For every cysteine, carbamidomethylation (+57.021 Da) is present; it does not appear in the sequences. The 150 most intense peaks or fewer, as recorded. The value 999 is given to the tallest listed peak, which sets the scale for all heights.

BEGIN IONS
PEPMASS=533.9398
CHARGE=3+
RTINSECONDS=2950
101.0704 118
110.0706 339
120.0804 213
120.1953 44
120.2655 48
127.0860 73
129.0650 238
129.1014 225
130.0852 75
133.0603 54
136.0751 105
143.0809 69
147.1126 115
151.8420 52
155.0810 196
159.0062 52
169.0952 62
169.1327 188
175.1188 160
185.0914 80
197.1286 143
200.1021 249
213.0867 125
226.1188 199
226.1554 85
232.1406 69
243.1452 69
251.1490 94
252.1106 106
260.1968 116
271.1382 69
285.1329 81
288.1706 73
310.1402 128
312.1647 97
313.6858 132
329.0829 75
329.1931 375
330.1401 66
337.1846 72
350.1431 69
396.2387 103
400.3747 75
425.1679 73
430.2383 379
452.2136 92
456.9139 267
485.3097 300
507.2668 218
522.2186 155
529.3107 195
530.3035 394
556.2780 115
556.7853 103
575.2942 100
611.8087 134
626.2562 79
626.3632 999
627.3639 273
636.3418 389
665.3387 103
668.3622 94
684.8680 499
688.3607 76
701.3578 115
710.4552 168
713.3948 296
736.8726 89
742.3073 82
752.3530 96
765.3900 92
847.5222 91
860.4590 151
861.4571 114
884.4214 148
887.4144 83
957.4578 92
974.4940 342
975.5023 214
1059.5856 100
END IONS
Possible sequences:
#1 AGAAAFHNFSPVTPGR (prob. 0.99)
Modifications: none; Formula: C72H106N22O20; Precursor error: +1.4 ppm; Cleavages seen: 13 of 15; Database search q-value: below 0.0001; Protein match: RNA recognition motif-containing protein (TGME49_254210, S8FAB3); Measured neutral mass: 1598.798 Da; Residues whose order the peaks leave open: A1-G2, A5-F6
Annotated peaks:
101.07 a2
110.07 imm. H
120.08 imm. F
127.09 internal PG-CO
129.07 b2
143.08 internal AA
155.08 internal PG
169.13 internal PV-CO
175.12 y1
185.09 internal SP
197.13 internal PV
200.10 b3
232.14 y2
243.15 a4
252.11 internal HN
271.14 b4
285.13 internal FH
312.16 y3-NH3
313.69 y6++
329.19 y3
430.24 y4
529.31 y5
556.28 y10++
626.36 y6
627.36 y6 isotope
665.34 y12++
713.39 y7
860.46 y8
861.46 y8 isotope
887.41 b9
974.49 y9
975.50 y9 isotope

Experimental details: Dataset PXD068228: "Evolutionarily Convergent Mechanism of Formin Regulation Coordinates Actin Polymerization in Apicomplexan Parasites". The biological material was derived from Toxoplasma gondii ME49. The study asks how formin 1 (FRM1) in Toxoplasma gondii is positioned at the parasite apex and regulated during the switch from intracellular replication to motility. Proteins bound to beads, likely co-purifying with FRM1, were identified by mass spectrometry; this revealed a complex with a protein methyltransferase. For digestion, trypsin was used. Instrument = Orbitrap Eclipse.